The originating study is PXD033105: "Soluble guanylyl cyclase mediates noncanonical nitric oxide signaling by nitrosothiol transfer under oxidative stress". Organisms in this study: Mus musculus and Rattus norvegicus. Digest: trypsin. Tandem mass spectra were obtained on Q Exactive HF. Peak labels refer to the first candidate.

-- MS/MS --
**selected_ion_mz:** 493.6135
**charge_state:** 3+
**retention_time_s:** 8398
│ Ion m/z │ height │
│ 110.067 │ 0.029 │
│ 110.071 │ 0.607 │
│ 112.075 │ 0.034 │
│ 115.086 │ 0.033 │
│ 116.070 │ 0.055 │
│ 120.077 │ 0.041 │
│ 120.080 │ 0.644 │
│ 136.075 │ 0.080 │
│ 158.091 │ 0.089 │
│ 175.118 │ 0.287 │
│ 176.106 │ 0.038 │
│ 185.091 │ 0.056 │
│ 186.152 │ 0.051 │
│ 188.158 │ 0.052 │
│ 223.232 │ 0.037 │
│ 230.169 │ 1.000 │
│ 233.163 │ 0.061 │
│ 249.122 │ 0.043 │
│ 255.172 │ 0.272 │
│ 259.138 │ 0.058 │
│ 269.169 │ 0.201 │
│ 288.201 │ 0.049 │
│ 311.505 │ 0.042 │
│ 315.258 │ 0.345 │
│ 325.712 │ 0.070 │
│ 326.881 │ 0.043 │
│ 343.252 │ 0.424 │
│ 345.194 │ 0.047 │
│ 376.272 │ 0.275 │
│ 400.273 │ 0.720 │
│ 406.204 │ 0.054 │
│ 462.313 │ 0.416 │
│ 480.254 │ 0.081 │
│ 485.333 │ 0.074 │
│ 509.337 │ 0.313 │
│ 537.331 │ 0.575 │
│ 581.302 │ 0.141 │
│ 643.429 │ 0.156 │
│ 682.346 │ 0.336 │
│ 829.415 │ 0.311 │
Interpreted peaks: 175.12 -> y1+ +R, 480.25 -> y4+ +GFT, 581.30 -> y5+ +T, 682.35 -> y6+ +T, 829.42 -> y7+ +F, 343.25 -> b1+ +(tmt)-L, 400.27 -> b2+ +G, 537.33 -> b3+ +H, 269.17 -> b3++, 325.71 -> b4++ +I, 158.09 -> y1-NH3+, 259.14 -> y2-NH3+, 406.20 -> y3-NH3+, 315.26 -> a1+, 509.34 -> a3+, 249.12 -> int(FT), 110.07 -> Imm-H, 120.08 -> Imm-F, 230.17 -> cleaved tag
Top candidate: (tmt)-LGHIFTTGFTR
Certainty: 0.99
Mods: a TMT 6/10/11-plex tag on the N-terminus
Formula: C66[13C]4H108N17[15N]O17
Calculated monoisotopic mass: 1477.8244 Da
Precursor mass error: -3.9 ppm
Explained intensity: 76%
Cleavages seen: 8 of 10
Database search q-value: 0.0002
Measured neutral mass: 1477.819 Da
Residues whose order the peaks leave open: G8-T10